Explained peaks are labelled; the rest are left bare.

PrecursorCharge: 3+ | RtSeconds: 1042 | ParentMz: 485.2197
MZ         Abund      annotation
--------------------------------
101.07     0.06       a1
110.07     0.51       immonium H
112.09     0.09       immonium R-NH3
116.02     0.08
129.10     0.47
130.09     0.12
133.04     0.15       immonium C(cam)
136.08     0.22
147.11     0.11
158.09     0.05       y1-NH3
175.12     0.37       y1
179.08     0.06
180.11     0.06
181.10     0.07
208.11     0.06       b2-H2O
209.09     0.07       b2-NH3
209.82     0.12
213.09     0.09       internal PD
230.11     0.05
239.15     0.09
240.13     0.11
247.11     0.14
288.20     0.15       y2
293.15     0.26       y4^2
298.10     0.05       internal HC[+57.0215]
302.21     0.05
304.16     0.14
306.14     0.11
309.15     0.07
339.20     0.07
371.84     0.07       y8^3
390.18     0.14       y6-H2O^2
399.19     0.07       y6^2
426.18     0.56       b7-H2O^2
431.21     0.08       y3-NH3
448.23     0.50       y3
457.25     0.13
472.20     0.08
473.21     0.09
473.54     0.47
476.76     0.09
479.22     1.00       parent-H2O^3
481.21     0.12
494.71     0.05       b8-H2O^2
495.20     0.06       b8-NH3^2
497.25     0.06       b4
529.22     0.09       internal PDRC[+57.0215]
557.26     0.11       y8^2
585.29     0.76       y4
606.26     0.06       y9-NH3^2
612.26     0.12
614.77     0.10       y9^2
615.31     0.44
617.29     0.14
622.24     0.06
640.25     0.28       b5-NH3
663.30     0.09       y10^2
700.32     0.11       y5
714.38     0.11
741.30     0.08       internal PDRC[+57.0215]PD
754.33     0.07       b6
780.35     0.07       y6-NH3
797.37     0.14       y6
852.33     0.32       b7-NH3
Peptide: QPDRC[+57.0215]PDHC[+57.0215]LR
Certainty: 0.99
PTMs: carbamidomethylation on C5 and carbamidomethylation on C9
Error: +1.5 ppm
Explained intensity: 63%
Backbone bonds with an ion: 10 of 10
Precursor neutral mass: 1452.637 Da

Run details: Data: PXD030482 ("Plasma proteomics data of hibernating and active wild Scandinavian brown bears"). organism=Ursus arctos arctos. Conditions of this sample: material: blood plasma (EDTA); extract: 50K MWCO filter permeate. Peptides were produced with trypsin as the protease. Recorded with HCD fragmentation (instrument: Q Exactive HF).